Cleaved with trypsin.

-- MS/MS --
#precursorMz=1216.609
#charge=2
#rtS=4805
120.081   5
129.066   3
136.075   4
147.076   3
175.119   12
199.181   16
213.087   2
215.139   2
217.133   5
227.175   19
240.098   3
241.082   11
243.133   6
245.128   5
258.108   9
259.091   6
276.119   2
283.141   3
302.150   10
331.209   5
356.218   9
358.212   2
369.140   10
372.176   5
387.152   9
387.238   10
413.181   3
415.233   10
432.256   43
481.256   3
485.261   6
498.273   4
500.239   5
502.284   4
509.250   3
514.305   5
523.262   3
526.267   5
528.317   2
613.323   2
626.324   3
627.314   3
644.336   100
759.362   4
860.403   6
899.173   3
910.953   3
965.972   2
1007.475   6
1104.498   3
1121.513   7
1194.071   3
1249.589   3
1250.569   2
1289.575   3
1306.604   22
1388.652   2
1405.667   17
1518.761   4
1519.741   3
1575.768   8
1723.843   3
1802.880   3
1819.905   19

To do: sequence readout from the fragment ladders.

The precursor sits at m/z 1216.609 with charge 2+, so the neutral mass is 2431.203 Da.

From the C-terminus, the y series, with water plus one proton (19.018) as its origin:
y1 175.119: +156.101 = R
y 331.209: +156.090 = a gap that fits R, or G + V (order open)
y 432.256: +101.047 = T
y 644.336: +212.080 = a gap that fits D + P (order open)
y 759.362: +115.026 = D
y 860.403: +101.041 = T
y 1007.475: +147.072 = F
y 1121.513: +114.038 = N
y 1249.589: +128.076 = Q
y 1306.604: +57.015 = G
y 1405.667: +99.063 = V
y 1518.761: +113.094 = L/I
y 1575.768: +57.007 = G
y 1819.905: +244.137 = a gap that fits F + P, or L/I + M (order open)
Difference between MH+ and the last y ion: 612.31 = a gap, not read here

b ions read from the N-terminal end; the starting point is a proton (1.007):
b2 227.175: +226.168 = a mass that would fit L/I + L/I
b3 356.218: +129.043 = E
b4 485.261: +129.043 = E
b5 613.323: +128.062 = Q

That gives [226.168 Da]EEQ[244.137 Da]GLVGQNFTD[212.080 Da]T[156.090 Da]R; these steps do not settle the rest. L = Leu or Ile.

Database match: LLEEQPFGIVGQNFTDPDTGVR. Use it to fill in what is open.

LL accounts for the 226.168 gap (calc. 226.168).
PF accounts for the 244.137 gap (calc. 244.121).
PD accounts for the 212.080 gap (calc. 212.080).
GV accounts for the 156.090 gap (calc. 156.090).
Its calculated mass is 2431.202 Da, and the precursor gives 2431.203.

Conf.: 99%
Peak annotations: imm F = 120.081, y1 = 175.119, a2 = 199.181, DP internal = 213.087, LE-CO internal = 215.139, PF-CO internal = 217.133, b2 = 227.175, EQ-H2O internal = 240.098, EE-H2O internal = 241.082, LE internal = 243.133, PF internal = 245.128, EQ internal = 258.108, EE internal = 259.091, PFG internal = 302.150, y3 = 331.209, b3 = 356.218, EEQ-H2O internal = 369.140, LEE internal = 372.176, EEQ internal = 387.152, y4-NH3 = 415.233, y4 = 432.256, b4 = 485.261, PFGIV internal = 514.305, b5 = 613.323, y6-H2O = 626.324, y6-NH3 = 627.314, y6 = 644.336, y7 = 759.362, y8 = 860.403, y18-NH3²⁺ = 965.972, y9 = 1007.475, y10-NH3 = 1104.498, y10 = 1121.513, y11 = 1249.589, y12-NH3 = 1289.575, y12 = 1306.604, y13-NH3 = 1388.652, y13 = 1405.667, y14 = 1518.761, y15 = 1575.768, y17-NH3 = 1802.880, y17 = 1819.905